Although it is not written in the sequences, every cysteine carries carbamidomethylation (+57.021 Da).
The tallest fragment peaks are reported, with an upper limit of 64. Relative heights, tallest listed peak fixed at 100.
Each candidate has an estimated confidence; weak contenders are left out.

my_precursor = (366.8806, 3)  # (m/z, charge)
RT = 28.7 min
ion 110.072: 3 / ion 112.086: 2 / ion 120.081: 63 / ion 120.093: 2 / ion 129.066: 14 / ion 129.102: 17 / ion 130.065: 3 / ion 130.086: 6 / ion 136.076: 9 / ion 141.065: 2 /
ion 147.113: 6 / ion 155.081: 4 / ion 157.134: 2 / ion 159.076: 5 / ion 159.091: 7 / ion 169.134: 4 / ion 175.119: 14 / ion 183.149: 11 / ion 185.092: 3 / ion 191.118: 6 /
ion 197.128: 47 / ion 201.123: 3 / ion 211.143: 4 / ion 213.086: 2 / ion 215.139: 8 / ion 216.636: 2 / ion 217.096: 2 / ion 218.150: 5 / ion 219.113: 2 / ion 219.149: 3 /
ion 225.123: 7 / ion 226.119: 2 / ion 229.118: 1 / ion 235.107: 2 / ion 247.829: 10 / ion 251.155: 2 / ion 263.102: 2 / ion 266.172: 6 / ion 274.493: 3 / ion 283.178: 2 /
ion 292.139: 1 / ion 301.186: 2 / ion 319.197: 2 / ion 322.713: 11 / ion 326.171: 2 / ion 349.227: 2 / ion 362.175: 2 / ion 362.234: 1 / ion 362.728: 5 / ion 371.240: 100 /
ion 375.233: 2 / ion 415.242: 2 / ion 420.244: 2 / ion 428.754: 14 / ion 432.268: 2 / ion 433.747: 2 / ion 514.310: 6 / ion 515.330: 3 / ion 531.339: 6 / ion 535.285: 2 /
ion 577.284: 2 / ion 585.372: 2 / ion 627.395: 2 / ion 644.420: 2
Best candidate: EIDPIVTRR, probability 95%
Modifications: none | Chemical formula: C47H83N15O15 | Bond coverage: 6 of 8 | Neutral mass: 1097.620 Da | Stretches of unproven order: E1-I2, T7-R8
Peak labels: imm. R-NH3 112.09 | y1 175.12 | internal PI-CO 183.15 | internal DP-CO 185.09 | internal VT 201.12 | internal PI 211.14 | internal DP 213.09 | a2 215.14 | y3++ 216.64 | b2-H2O 225.12 | internal ID 229.12 | y6+++ 247.83 | y4++ 266.17 | y5++ 322.71 | internal IDP 326.17 | y6-H2O++ 362.23 | y6-NH3++ 362.73 | y6++ 371.24 | y3-NH3 415.24 | y7-NH3++ 420.24 | y7++ 428.75 | y3 432.27 | y4-NH3 514.31 | y4 531.34 | y5-NH3 627.40 | y5 644.42

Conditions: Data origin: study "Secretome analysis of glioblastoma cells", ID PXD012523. The sample material stems from Homo sapiens. The study asks which proteins glioblastoma cells secrete under hypoxia in a PERK-dependent way. Conditioned serum-free media from LN308 cells were collected after 72 h under hypoxia or normoxia, with or without the PERK inhibitor GSK2606414, and analysed by label-free shotgun proteomics. The sample: strain: LN308 glioblastoma cell line; material: conditioned medium (secretome); medium: serum-free DMEM; extract: ethanol-precipitated proteins, tryptic digest. Proteins were proteolysed with trypsin. Instrument: Q Exactive, HCD.